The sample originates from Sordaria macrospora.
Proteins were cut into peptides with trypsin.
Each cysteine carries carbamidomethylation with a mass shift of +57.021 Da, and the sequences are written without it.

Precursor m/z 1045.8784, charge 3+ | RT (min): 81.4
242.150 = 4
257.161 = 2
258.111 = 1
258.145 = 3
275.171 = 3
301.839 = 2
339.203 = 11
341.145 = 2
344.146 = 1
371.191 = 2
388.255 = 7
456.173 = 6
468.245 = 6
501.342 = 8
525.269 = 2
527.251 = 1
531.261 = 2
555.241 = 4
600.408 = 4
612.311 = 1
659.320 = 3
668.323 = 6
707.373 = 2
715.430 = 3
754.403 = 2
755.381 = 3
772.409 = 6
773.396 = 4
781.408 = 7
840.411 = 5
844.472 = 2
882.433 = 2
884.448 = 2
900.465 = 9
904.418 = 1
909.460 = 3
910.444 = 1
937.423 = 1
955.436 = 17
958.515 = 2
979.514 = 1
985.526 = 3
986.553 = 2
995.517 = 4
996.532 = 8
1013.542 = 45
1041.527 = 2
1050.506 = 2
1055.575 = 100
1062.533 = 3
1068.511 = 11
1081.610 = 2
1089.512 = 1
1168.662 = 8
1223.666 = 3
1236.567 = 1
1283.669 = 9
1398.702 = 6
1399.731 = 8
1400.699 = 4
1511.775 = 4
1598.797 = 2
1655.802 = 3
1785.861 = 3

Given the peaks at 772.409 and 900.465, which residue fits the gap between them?
The peaks are 128.056 apart, matching glutamine (Q) with residue mass 128.059.

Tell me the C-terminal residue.
K, that is, lysine.

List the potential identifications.
CKLEQIQIPLQEGSLDDIPNEDVLLQK (confidence 99%)

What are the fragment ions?
int(QI) at 242.150 | y2-H2O at 257.161 | y2-NH3 at 258.145 | y2 at 275.171 | int(QIP) at 339.203 | int(PNE) at 341.145 | int(LDD) at 344.146 | int(LEQ) at 371.191 | y3 at 388.255 | int(PNED) at 456.173 | int(PLQE) at 468.245 | y4 at 501.342 | int(PLQEG) at 525.269 | b4 at 531.261 | int(PNEDV) at 555.241 | y5 at 600.408 | b5 at 659.320 | int(PNEDVL) at 668.323 | y6 at 715.430 | b6-H2O at 754.403 | b6-NH3 at 755.381 | b6 at 772.409 | y7 at 844.472 | b7-H2O at 882.433 | y16-NH3(2+) at 884.448 | b7 at 900.465 | y8 at 958.515 | b8-H2O at 995.517 | b8-NH3 at 996.532 | b8 at 1013.542 | y9 at 1055.575 | y10 at 1168.662 | b10 at 1223.666 | y11 at 1283.669 | y12 at 1398.702 | y13 at 1511.775 | y14 at 1598.797